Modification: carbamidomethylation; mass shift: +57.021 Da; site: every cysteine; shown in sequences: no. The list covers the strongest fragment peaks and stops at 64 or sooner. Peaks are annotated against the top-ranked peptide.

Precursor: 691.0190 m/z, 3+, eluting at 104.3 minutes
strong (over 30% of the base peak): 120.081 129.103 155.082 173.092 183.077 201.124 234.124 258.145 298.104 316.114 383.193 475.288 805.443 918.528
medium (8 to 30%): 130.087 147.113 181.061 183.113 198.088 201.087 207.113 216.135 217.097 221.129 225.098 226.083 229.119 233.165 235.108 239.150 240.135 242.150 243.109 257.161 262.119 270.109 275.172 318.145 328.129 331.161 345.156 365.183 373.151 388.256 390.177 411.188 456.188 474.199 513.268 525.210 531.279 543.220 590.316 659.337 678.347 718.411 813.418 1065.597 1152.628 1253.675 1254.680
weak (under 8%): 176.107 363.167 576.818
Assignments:
imm(F)	120.081
internal-IS	201.124
b(3)-18	298.104
y(7)	805.443
a(2)	173.092
b(2)-18	183.077
y(1)-18	129.103
y(2)-17	258.145
internal-NF-28	234.124
y(8)	918.528
b(3)	316.114
y(4)	475.288
y(5)	590.316
y(2)-18	257.161
y(10)	1152.628
internal-QN	243.109
y(1)	147.113
y(2)	275.172
y(1)-17	130.087
y(11) isotope	1254.680
y(9)	1065.597
y(11)	1253.675
internal-NF	262.119
y(6)	718.411
internal-IQ	242.150
internal-NFT-18	345.156
internal-SF-28	207.113
internal-DI	229.119
internal-SK	216.135
b(2)	201.087
b(4)-18	411.188
internal-IS-18	183.113
internal-SF	235.108
internal-QNF	390.177
y(3)	388.256
y(14)-17^2+	813.418
internal-SKD	331.161
internal-SF-18	217.097
internal-NFT	363.167
y(10)^2+	576.818
Top candidate: EADIQNFTSFISKDSIQK
Confidence: firm, 99%
Modified residues: none; Elemental formula: C91H143N23O32; Theoretical neutral mass: 2070.0269 Da; Explained intensity: 75%; Bonds covered: 13 of 17; Protein: Enoyl-CoA delta isomerase 1, mitochondrial (Eci1, P42125); Species: Mus musculus; Measured neutral mass: 2070.035 Da

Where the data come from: The biological source of the sample is Mus musculus. Sample conditions: strain: C57BL/6J; material: isolated lung alveolar type 2 cells; genotype: wild type (WT/CreERT). Enzymatic digestion was performed using trypsin. Acquired on Q Exactive HF with HCD.